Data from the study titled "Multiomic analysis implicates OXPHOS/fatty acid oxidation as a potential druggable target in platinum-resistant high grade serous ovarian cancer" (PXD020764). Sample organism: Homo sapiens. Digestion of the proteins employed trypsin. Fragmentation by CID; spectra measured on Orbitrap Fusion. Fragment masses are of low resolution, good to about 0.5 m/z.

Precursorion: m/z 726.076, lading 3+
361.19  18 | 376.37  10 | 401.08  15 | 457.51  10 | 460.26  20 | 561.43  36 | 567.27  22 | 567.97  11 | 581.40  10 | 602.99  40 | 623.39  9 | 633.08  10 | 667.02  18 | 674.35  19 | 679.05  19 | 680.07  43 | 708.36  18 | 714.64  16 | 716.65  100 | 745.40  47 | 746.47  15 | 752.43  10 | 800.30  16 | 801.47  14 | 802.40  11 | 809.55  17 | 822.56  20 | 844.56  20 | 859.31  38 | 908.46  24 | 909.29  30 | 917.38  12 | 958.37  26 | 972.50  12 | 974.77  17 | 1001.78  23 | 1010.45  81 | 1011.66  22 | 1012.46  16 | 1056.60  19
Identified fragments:
- 361.19: y3
- 460.26: y4
- 567.27: b7^2
- 602.99: b8^2
- 667.02: b9^2
- 674.35: y6
- 716.65: b10^2
- 745.40: y7
- 746.47: y7 13C
- 809.55: b12^2
- 844.56: y8
- 859.31: b13^2
- 908.46: b14^2 or y16-H2O^2
- 917.38: y16^2
- 972.50: y9
- 1001.78: b16^2
Best candidate: [+229.1629]-LYTLQDK[+42.0106]AQVADVVVSR
Estimated confidence: 0.99
Alternative assignments: -
Molecular formula: C94[13C]4H163N24[15N]O30 | Calculated monoisotopic mass: 2175.2102 Da | Intensity explained: 48% | Bond coverage: 10 of 16 | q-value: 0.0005 | Protein's organism: Homo sapiens